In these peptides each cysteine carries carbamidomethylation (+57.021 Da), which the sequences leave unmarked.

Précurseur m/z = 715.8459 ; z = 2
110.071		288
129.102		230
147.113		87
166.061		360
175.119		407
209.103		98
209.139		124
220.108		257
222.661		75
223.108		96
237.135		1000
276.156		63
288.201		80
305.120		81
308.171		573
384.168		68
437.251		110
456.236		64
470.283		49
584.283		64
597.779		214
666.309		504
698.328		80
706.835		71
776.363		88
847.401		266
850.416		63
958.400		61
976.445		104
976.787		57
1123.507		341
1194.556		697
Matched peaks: 175.119 y1 +R, 437.251 y3 +YV, 776.363 y6 +HSD, 847.401 y7 +A, 976.445 y8 +E, 1123.507 y9 +F, 1194.556 y10 +A, 597.779 y10^2, 666.309 y11^2 +H, 237.135 b2 +VH, 308.171 b3 +A, 584.283 b5 +FE, 209.139 a2, 706.835 p-H2O^2, 209.103 internal HA, 110.071 immonium H
Best hit: VHAFEAHSDYVR
Estimated confidence: 0.99
Chemical formula: C64H91N19O19; Explained intensity: 74%; Taxon: Psylliodes chrysocephalus; Measured neutral mass: 1429.677 Da; Order taken from the database: H7-D9, Y10-V11

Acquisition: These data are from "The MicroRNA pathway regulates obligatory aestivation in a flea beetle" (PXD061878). Organism(s): Psylliodes chrysocephalus. Experimental condition: material: whole body, adult females (pool of 4). Peptides were produced with trypsin as the protease. Tandem mass spectra were obtained on Q Exactive by means of HCD fragmentation.